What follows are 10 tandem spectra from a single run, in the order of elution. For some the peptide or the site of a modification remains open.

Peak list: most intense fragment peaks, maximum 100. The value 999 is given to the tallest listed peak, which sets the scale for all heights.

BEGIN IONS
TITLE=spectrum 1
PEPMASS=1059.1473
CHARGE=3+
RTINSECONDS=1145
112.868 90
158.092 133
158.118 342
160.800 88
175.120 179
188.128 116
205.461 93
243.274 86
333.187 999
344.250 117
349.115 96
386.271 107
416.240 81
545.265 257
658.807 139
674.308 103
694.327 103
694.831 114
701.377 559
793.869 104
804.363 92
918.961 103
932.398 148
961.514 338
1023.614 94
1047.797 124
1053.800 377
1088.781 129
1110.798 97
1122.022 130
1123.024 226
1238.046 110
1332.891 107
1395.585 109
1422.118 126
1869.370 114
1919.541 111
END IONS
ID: (+229.16)-RAEDEC(+57.02)PSAAAASGAPGSRGDEEEPDSAR selected as M+1
Assignment confidence: 90%
Runners-up: none found
Neutral mass: 3174.420 Da (M+1 peak)
Matched peaks: 175.120 -> y1, 333.187 -> y3, 545.265 -> y5, 674.308 -> y6, 932.398 -> y8, 386.271 -> b1, 701.377 -> b4, 658.807 -> b10^2, 694.327 -> b11^2, 1122.022 -> b21^2, 158.092 -> y1-NH3, 694.831 -> b11^2 M+1

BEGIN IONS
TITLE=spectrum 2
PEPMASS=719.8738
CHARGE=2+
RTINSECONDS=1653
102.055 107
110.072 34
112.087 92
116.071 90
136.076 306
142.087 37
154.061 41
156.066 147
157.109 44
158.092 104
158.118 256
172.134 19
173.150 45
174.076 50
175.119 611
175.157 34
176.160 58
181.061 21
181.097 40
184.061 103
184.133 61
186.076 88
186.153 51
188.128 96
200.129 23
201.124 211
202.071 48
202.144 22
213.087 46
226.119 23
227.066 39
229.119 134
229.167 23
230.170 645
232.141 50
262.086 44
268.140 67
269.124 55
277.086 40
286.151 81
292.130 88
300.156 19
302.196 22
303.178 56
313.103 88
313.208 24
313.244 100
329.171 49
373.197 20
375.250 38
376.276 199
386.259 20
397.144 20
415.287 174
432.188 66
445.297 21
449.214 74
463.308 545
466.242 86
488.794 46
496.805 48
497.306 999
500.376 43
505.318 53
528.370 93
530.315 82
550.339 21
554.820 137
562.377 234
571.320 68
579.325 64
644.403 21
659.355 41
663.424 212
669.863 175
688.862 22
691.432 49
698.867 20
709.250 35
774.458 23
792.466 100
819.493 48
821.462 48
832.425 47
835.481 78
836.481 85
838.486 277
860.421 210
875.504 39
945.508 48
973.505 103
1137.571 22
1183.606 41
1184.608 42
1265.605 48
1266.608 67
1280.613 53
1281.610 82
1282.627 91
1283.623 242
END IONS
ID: (+229.16)-TEDGK(+100.02)IYQR
Assignment confidence: 90%
Runners-up: none found
Neutral mass: 1437.733 Da
Matched peaks: 175.119 -> y1, 303.178 -> y2, 466.242 -> y3, 579.325 -> y4, 860.421 -> b5, 973.505 -> b6, 157.109 -> y1-H2O, 158.092 -> y1-NH3, 286.151 -> y2-NH3, 449.214 -> y3-NH3, 832.425 -> a5, 945.508 -> a6, 102.055 -> imm(E), 112.087 -> imm(R-NH3), 136.076 -> imm(Y), 230.170 -> whole tag

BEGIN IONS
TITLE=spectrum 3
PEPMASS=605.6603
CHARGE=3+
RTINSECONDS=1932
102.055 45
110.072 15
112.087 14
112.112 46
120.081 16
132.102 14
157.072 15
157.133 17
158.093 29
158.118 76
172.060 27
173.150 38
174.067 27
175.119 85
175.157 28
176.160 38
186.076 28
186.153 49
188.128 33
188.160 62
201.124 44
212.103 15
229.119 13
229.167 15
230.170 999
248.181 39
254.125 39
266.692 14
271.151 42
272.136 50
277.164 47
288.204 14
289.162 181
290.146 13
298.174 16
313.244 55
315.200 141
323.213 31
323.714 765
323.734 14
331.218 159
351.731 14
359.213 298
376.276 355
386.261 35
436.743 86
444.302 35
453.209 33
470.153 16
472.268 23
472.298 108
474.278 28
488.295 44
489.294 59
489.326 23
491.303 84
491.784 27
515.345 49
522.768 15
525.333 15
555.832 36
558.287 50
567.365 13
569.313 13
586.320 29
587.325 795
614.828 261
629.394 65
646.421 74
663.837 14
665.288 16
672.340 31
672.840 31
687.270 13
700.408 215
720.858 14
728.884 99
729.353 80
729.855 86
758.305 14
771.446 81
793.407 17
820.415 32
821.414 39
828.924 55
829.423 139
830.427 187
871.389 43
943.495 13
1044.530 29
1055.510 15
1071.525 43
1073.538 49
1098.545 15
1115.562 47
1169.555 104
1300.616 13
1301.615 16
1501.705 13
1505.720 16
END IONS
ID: (+229.16)-ELDIAGDED(-18.01)NRK(+229.16)
Assignment confidence: 85%
Runners-up: (+229.16)-ELDIAGDE(-18.01)DNRK(+229.16) (confidence 5%)
The fragments leave the site open.
Neutral mass: 1813.959 Da
Matched peaks (best match): 376.276 -> y1, 266.692 -> y2^2, 646.421 -> y3, 323.714 -> y3^2, 436.743 -> y5^2, 1044.530 -> y7, 522.768 -> y7^2, 1115.562 -> y8, 558.287 -> y8^2, 614.828 -> y9^2, 672.340 -> y10^2, 728.884 -> y11^2, 359.213 -> b1, 472.298 -> b2, 587.325 -> b3, 700.408 -> b4, 771.446 -> b5, 943.495 -> b7, 1169.555 -> b9, 629.394 -> y3-NH3, 315.200 -> y3-NH3^2, 1098.545 -> y8-NH3, 569.313 -> b3-H2O, 331.218 -> a1, 444.302 -> a2, 201.124 -> LD-CO internal, 229.119 -> LD internal, 271.151 -> NR internal, 102.055 -> imm(E), 112.087 -> imm(R-NH3), 230.170 -> whole tag, 672.840 -> y10^2 M+1

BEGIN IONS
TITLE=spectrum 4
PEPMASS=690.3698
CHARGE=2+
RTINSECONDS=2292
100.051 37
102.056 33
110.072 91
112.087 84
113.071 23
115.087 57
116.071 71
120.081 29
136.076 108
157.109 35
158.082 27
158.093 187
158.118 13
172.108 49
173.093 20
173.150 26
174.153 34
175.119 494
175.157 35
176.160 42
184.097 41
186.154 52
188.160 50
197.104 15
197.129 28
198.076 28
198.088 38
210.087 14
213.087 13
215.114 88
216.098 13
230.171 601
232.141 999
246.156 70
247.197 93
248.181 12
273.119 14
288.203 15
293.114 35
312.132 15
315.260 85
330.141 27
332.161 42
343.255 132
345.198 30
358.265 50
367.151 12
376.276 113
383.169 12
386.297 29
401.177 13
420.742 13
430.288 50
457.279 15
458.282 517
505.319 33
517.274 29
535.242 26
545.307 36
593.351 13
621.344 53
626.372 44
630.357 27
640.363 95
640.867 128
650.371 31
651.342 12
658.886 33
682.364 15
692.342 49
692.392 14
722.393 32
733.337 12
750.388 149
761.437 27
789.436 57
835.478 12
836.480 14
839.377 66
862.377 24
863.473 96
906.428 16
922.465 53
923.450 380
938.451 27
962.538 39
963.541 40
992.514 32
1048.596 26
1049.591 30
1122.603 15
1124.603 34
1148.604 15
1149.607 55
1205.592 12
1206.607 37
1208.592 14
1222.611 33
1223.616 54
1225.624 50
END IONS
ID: (+229.16)-K(+100.02)YEIVADGR
Assignment confidence: 90%
Runners-up: none found
Neutral mass: 1378.725 Da
Matched peaks: 175.119 -> y1, 232.141 -> y2, 517.274 -> y5, 630.357 -> y6, 922.465 -> y8, 458.282 -> b1, 621.344 -> b2, 750.388 -> b3, 863.473 -> b4, 962.538 -> b5, 1148.604 -> b7, 157.109 -> y1-H2O, 158.093 -> y1-NH3, 215.114 -> y2-NH3, 330.141 -> y3-NH3, 401.177 -> y4-NH3, 430.288 -> a1, 593.351 -> a2, 722.393 -> a3, 835.478 -> a4, 293.114 -> YE internal, 102.056 -> imm(E), 112.087 -> imm(R-NH3), 136.076 -> imm(Y), 230.171 -> whole tag, 963.541 -> b5 M+1

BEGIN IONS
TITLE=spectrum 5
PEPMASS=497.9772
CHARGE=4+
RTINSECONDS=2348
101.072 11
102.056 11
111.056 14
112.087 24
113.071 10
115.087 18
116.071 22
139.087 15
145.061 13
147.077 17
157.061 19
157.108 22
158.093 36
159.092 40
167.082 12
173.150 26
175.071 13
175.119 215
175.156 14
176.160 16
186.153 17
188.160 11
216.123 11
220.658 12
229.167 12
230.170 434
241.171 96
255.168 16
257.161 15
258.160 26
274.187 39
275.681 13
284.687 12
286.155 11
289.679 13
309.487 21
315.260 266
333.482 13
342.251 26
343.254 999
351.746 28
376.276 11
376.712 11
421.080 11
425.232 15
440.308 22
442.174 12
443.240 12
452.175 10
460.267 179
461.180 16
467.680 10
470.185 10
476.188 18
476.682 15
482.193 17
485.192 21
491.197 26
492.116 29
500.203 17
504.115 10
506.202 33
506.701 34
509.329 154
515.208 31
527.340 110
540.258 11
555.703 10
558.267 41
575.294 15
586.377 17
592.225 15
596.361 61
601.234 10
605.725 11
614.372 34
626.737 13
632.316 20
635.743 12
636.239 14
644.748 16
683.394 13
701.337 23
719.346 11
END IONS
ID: (+229.16)-LPSSSSGDQSGSGDWVR with a calcium ion in place of two protons (+37.947 Da) (unlocalised)
Assignment confidence: 90%
Runners-up: none found
Neutral mass: 1987.880 Da
Matched peaks: 175.119 -> y1, 274.187 -> y2, 460.267 -> y3, 575.294 -> y4, 632.316 -> y5, 719.346 -> y6, 601.234 -> y11^2, 644.748 -> y12^2, 343.254 -> b1, 440.308 -> b2, 527.340 -> b3, 614.372 -> b4, 157.108 -> y1-H2O, 158.093 -> y1-NH3, 257.161 -> y2-NH3, 443.240 -> y3-NH3, 558.267 -> y4-NH3, 701.337 -> y6-H2O, 592.225 -> y11-H2O^2, 635.743 -> y12-H2O^2, 636.239 -> y12-NH3^2, 509.329 -> b3-H2O, 596.361 -> b4-H2O, 683.394 -> b5-H2O, 315.260 -> a1, 586.377 -> a4, 145.061 -> SG internal, 147.077 -> SS-CO internal, 157.061 -> SS-H2O internal, 175.071 -> SS internal, 258.160 -> WV-CO internal, 286.155 -> WV internal, 101.072 -> imm(Q), 112.087 -> imm(R-NH3), 159.092 -> imm(W), 230.170 -> whole tag

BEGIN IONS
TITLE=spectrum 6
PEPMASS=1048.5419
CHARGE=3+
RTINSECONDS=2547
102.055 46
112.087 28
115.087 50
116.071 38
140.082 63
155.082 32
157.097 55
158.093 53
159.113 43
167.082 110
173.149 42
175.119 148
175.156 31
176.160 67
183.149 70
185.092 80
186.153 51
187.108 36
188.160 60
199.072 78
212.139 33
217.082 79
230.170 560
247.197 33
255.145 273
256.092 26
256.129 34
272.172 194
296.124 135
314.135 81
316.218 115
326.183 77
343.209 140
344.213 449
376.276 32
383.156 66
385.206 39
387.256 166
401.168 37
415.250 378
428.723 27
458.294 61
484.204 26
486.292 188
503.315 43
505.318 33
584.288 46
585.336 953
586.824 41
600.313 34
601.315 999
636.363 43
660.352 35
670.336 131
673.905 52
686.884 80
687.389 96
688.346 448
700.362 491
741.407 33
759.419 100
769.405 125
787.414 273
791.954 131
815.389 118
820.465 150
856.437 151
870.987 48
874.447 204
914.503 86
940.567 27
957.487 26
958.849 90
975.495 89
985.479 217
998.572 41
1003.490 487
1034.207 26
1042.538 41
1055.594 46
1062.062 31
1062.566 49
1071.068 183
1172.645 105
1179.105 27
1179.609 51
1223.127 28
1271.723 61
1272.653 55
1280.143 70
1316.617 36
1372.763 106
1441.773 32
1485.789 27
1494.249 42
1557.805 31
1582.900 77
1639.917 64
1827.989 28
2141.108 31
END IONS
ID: (+229.16)-NAADSVSEPSESTGPITVK(+229.16)DDVE(+14.02)APR
Assignment confidence: 90%
Runners-up: none found
Neutral mass: 3142.604 Da
Matched peaks: 175.119 -> y1, 272.172 -> y2, 343.209 -> y3, 585.336 -> y5, 700.362 -> y6, 815.389 -> y7, 1172.645 -> y8, 586.824 -> y8^2, 1271.723 -> y9, 636.363 -> y9^2, 1372.763 -> y10, 686.884 -> y10^2, 1582.900 -> y12, 791.954 -> y12^2, 1639.917 -> y13, 820.465 -> y13^2, 870.987 -> y14^2, 1827.989 -> y15, 914.503 -> y15^2, 1071.068 -> y18^2, 1179.105 -> y20^2, 344.213 -> b1, 415.250 -> b2, 486.292 -> b3, 601.315 -> b4, 688.346 -> b5, 787.414 -> b6, 874.447 -> b7, 1003.490 -> b8, 1316.617 -> b11, 1280.143 -> b21^2, 158.093 -> y1-NH3, 255.145 -> y2-NH3, 326.183 -> y3-NH3, 1062.062 -> y18-H2O^2, 584.288 -> b4-NH3, 670.336 -> b5-H2O, 769.405 -> b6-H2O, 856.437 -> b7-H2O, 985.479 -> b8-H2O, 316.218 -> a1, 387.256 -> a2, 458.294 -> a3, 660.352 -> a5, 759.419 -> a6, 975.495 -> a8, 1042.538 -> p-H2O^3, 155.082 -> GP internal, 157.097 -> PS-CO internal, 159.113 -> SV-CO internal, 167.082 -> PS-H2O internal, 185.092 -> PS internal, 187.108 -> SV internal, 199.072 -> SE-H2O internal, 217.082 -> SE internal, 256.129 -> TGP internal, 296.124 -> SEP-H2O internal, 314.135 -> SEP internal, 401.168 -> SEPS internal, 687.389 -> VK(+229.16)DD internal, 102.055 -> imm(E), 112.087 -> imm(R-NH3), 230.170 -> whole tag, 1062.566 -> y18-H2O^2 M+1, 1179.609 -> y20^2 M+1

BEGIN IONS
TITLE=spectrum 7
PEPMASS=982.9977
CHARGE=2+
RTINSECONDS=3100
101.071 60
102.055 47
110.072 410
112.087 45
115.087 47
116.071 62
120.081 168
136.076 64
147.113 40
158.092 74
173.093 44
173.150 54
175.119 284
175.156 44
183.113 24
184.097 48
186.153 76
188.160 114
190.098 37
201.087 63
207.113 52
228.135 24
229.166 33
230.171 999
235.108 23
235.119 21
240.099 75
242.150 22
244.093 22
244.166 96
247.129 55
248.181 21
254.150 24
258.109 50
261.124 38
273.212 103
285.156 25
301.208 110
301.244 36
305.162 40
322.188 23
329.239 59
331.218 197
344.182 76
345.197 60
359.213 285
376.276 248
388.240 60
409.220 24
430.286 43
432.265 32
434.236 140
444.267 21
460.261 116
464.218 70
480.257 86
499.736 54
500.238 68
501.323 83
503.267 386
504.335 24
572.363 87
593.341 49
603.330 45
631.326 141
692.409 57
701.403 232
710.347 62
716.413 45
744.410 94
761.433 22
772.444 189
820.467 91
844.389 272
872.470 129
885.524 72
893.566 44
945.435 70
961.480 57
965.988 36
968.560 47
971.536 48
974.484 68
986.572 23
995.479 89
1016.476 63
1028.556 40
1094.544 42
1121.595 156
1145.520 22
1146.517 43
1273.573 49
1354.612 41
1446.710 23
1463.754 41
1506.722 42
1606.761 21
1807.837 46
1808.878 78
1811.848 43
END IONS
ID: (+229.16)-ETADTD(-18.01)TAEQVIASFR
Assignment confidence: 40%
Runners-up: (+229.16)-ETAD(-18.01)TDTAEQVIASFR (confidence 40%); (+229.16)-ETADT(-18.01)DTAEQVIASFR (confidence 5%)
The fragments leave the site open.
Neutral mass: 1963.981 Da
Matched peaks (best match): 175.119 -> y1, 322.188 -> y2, 409.220 -> y3, 480.257 -> y4, 593.341 -> y5, 692.409 -> y6, 820.467 -> y7, 1121.595 -> y10, 1606.761 -> y15, 359.213 -> b1, 460.261 -> b2, 844.389 -> b6, 945.435 -> b7, 1016.476 -> b8, 1145.520 -> b9, 1273.573 -> b10, 158.092 -> y1-NH3, 305.162 -> y2-NH3, 331.218 -> a1, 432.265 -> a2, 974.484 -> p-NH3^2, 101.071 -> imm(Q), 102.055 -> imm(E), 112.087 -> imm(R-NH3), 120.081 -> imm(F), 230.171 -> whole tag

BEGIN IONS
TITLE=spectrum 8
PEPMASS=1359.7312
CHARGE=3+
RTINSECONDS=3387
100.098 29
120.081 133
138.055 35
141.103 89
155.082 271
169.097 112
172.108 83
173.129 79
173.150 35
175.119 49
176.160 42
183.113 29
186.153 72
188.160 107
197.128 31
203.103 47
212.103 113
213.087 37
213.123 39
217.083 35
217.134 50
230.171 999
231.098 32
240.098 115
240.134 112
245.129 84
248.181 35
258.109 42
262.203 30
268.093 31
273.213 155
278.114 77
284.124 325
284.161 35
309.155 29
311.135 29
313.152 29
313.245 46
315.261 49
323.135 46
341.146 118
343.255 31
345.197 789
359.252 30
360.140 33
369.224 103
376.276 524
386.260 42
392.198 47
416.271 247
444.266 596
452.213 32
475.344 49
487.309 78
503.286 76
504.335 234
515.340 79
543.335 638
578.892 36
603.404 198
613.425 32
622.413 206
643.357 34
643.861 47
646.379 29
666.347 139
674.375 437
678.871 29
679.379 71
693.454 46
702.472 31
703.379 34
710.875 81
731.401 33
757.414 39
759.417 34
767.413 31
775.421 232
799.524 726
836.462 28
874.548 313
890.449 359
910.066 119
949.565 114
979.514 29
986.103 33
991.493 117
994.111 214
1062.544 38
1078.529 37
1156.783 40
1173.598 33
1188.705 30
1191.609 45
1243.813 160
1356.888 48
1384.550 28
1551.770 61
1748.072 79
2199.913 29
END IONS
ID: (+229.16)-DVVMTDTSITEEQ(+0.98)AGPGEPAAPFFISK(+229.16)PVVQK(+229.16)
Assignment confidence: 50%
Runners-up: (+229.16)-DVVMTDTSITEEQAGPGEPAAPFFISK(+229.16)PVVQK(+229.16) selected as M+1 (confidence 40%)
Either deamidation, or the instrument picked a heavier isotope.
Neutral mass: 4076.172 Da
Matched peaks (best match): 376.276 -> y1, 504.335 -> y2, 603.404 -> y3, 702.472 -> y4, 799.524 -> y5, 1156.783 -> y6, 578.892 -> y6^2, 1243.813 -> y7, 622.413 -> y7^2, 1356.888 -> y8, 874.548 -> y11^2, 910.066 -> y12^2, 994.111 -> y14^2, 345.197 -> b1, 444.266 -> b2, 543.335 -> b3, 674.375 -> b4, 775.421 -> b5, 890.449 -> b6, 991.493 -> b7, 1078.529 -> b8, 1191.609 -> b9, 359.252 -> y1-NH3, 487.309 -> y2-NH3, 757.414 -> b5-H2O, 1173.598 -> b9-H2O, 416.271 -> a2, 515.340 -> a3, 646.379 -> a4, 141.103 -> PA-CO internal, 155.082 -> GP internal, 169.097 -> PA internal, 197.128 -> PV internal, 203.103 -> TE-CO internal, 212.103 -> GPG internal, 213.087 -> TE-H2O internal, 217.083 -> TD internal, 217.134 -> PF-CO internal, 231.098 -> TE internal, 240.134 -> PAA internal, 245.129 -> PF internal, 258.109 -> Q(+0.98)AG internal, 284.124 -> PGE internal, 341.146 -> GPGE internal, 360.140 -> TEE internal, 392.198 -> PFF internal, 452.213 -> PGEPA internal, 949.565 -> PFFISK(+229.16) internal, 120.081 -> imm(F), 230.171 -> whole tag

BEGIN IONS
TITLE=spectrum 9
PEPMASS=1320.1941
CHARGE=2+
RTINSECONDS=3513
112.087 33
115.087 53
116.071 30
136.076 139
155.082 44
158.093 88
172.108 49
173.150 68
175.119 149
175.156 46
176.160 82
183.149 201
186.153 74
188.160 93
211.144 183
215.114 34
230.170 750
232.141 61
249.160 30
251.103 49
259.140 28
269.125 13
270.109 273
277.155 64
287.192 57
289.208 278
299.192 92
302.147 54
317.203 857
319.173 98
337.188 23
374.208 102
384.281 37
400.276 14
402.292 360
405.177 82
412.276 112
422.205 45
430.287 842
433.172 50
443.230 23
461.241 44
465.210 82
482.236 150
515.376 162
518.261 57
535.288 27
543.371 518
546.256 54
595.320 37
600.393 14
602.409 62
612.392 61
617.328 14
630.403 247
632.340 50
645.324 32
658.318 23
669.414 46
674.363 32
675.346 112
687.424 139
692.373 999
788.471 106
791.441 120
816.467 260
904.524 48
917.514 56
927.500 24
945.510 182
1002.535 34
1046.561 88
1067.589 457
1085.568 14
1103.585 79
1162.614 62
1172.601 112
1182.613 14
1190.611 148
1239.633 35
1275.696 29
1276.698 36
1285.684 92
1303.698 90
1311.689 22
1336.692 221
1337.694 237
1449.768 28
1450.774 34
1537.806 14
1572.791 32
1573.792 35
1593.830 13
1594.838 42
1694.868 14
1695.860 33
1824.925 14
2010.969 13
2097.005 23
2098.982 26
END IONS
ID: (+229.16)-SLLSGEETGSLPGN(+0.98)YLVPIYSGR
Assignment confidence: 99%
Runners-up: none found
Neutral mass: 2638.374 Da
Matched peaks: 175.119 -> y1, 232.141 -> y2, 319.173 -> y3, 482.236 -> y4, 595.320 -> y5, 692.373 -> y6, 791.441 -> y7, 904.524 -> y8, 1067.589 -> y9, 1182.613 -> y10, 1239.633 -> y11, 1336.692 -> y12, 1449.768 -> y13, 1593.830 -> y15, 1694.868 -> y16, 2097.005 -> y20, 317.203 -> b1, 430.287 -> b2, 543.371 -> b3, 630.403 -> b4, 687.424 -> b5, 816.467 -> b6, 945.510 -> b7, 1046.561 -> b8, 1103.585 -> b9, 1190.611 -> b10, 1303.698 -> b11, 1572.791 -> b14, 158.093 -> y1-NH3, 215.114 -> y2-NH3, 302.147 -> y3-NH3, 465.210 -> y4-NH3, 674.363 -> y6-H2O, 675.346 -> y6-NH3, 412.276 -> b2-H2O, 612.392 -> b4-H2O, 669.414 -> b5-H2O, 927.500 -> b7-H2O, 1085.568 -> b9-H2O, 1172.601 -> b10-H2O, 1285.684 -> b11-H2O, 289.208 -> a1, 402.292 -> a2, 515.376 -> a3, 602.409 -> a4, 788.471 -> a6, 917.514 -> a7, 1162.614 -> a10, 1275.696 -> a11, 1311.689 -> p-NH3^2, 155.082 -> PG internal, 183.149 -> LP-CO internal, 211.144 -> LP internal, 249.160 -> YL-CO internal, 251.103 -> YS internal, 270.109 -> PGN(+0.98) internal, 277.155 -> YL internal, 374.208 -> PIY internal, 433.172 -> PGN(+0.98)Y internal, 461.241 -> PIYS internal, 518.261 -> PIYSG internal, 546.256 -> PGN(+0.98)YL internal, 645.324 -> PGN(+0.98)YLV internal, 112.087 -> imm(R-NH3), 136.076 -> imm(Y), 230.170 -> whole tag, 1276.698 -> a11 M+1, 1337.694 -> y12 M+1, 1450.774 -> y13 M+1, 1573.792 -> b14 M+1

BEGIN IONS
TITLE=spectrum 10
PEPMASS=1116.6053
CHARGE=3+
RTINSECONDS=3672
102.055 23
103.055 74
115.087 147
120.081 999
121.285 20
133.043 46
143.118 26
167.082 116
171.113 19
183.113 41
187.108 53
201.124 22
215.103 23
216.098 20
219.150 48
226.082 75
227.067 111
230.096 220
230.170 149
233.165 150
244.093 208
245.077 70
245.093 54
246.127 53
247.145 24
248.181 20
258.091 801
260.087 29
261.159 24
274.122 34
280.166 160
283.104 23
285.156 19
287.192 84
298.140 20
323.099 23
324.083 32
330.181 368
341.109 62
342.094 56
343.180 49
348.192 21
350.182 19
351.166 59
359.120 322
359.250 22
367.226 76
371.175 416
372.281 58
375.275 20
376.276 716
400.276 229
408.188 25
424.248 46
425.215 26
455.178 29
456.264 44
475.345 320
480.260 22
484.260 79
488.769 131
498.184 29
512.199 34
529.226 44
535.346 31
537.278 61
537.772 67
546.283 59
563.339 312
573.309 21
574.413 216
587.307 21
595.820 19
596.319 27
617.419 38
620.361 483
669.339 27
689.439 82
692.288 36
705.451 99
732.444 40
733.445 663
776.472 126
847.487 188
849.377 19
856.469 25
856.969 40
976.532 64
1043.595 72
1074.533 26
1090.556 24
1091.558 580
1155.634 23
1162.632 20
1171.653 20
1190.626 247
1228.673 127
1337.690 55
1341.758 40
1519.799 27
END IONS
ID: (+229.16)-GLYGINEDVFLSVPC(+57.02)ILGQN(-17.03)GISDVVK(+229.16)
Assignment confidence: 70%
Runners-up: none found
Neutral mass: 3346.794 Da
Matched peaks: 376.276 -> y1, 475.345 -> y2, 574.413 -> y3, 689.439 -> y4, 776.472 -> y5, 1043.595 -> y8, 1171.653 -> y9, 1228.673 -> y10, 1341.758 -> y11, 856.469 -> y14^2, 287.192 -> b1, 400.276 -> b2, 563.339 -> b3, 620.361 -> b4, 733.445 -> b5, 847.487 -> b6, 976.532 -> b7, 1091.558 -> b8, 1190.626 -> b9, 1337.690 -> b10, 359.250 -> y1-NH3, 1074.533 -> b8-NH3, 1519.799 -> b12-H2O, 372.281 -> a2, 535.346 -> a3, 705.451 -> a5, 1162.632 -> a9, 143.118 -> GI-CO internal, 171.113 -> GI internal, 183.113 -> LS-H2O internal, 187.108 -> SV internal, 201.124 -> LS internal, 215.103 -> DV internal, 216.098 -> NE-CO internal, 219.150 -> VF-CO internal, 226.082 -> QN(-17.03) internal, 227.067 -> ED-H2O internal, 230.096 -> PC(+57.02)-CO internal, 233.165 -> FL-CO internal, 244.093 -> NE internal, 245.077 -> ED internal, 246.127 -> C(+57.02)I-CO internal, 247.145 -> VF internal, 258.091 -> PC(+57.02) internal, 261.159 -> FL internal, 274.122 -> C(+57.02)I internal, 283.104 -> GQN(-17.03) internal, 285.156 -> GIN internal, 330.181 -> FLS-H2O internal, 341.109 -> NED-H2O internal, 348.192 -> FLS internal, 359.120 -> NED internal, 371.175 -> PC(+57.02)I internal, 484.260 -> PC(+57.02)IL internal, 669.339 -> PC(+57.02)ILGQ internal, 102.055 -> imm(E), 120.081 -> imm(F), 133.043 -> imm(C(cam)), 230.170 -> whole tag, 245.093 -> NE internal M+1, 856.969 -> y14^2 M+1

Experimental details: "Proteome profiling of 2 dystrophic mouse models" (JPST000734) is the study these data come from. The sample was prepared from Mus musculus. Recorded for this sample: strain: C57BL/6 background; material: tibialis anterior muscle; health: mixed: healthy and Duchenne muscular dystrophy models; multiplexed genotypes: wild type, mdx, mdx52 (3 mice each); fraction: IEF fraction 22. Protein digestion was performed with trypsin. The fragmentation method was HCD, and the measurements were made on Q Exactive.